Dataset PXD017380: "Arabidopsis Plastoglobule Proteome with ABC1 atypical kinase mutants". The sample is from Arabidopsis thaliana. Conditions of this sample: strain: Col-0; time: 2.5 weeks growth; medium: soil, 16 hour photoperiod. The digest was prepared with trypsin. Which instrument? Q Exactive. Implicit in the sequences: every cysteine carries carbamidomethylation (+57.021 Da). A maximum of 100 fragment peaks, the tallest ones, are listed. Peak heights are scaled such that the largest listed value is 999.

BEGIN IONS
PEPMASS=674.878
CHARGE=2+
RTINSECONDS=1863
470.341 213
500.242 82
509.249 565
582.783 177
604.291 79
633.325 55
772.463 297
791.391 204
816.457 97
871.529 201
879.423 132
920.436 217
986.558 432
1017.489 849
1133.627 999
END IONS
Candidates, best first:
#1 SKFDVSTNPLLK (prob. 0.90)
Modified residues: none
Molecular formula: C61H101N15O19
Bonds covered: 5 of 11
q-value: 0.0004
Measured neutral mass: 1347.741 Da
Order not shown by the fragments: S1-K2, S6-N8, P9-K12
Fragment ions:
y4 470.341
y7 772.463
y8 871.529
y9 986.558
y10 1133.627
b8 879.423